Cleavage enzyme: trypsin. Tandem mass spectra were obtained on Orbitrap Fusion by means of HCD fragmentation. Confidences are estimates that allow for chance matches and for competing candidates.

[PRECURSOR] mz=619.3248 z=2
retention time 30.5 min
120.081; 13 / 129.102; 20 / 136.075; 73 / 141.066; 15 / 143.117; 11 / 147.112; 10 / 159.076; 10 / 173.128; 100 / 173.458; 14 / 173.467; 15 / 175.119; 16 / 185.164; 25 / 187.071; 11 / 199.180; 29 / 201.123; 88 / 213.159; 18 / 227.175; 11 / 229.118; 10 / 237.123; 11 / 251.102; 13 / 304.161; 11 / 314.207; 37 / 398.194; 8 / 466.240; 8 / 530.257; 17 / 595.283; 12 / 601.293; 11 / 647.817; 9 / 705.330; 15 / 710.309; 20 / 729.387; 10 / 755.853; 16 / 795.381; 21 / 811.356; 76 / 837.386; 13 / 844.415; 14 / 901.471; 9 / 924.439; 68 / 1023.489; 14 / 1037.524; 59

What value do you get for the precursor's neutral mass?
1236.635 Da, found by subtracting 1.00728 from the m/z and multiplying the difference by 2.

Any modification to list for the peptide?
None.

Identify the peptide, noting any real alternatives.
  TVIITDEYAGR - firm, 99%

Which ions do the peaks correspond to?
  136.08 immonium Y
  173.13 a2
  175.12 y1
  185.16 internal VI-28
  199.18 internal II-28
  201.12 b2
  213.16 internal VI
  227.18 internal II
  314.21 b3
  466.24 y4
  595.28 y5
  710.31 y6
  811.36 y7
  924.44 y8
  1037.52 y9

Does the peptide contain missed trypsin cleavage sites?
None were missed.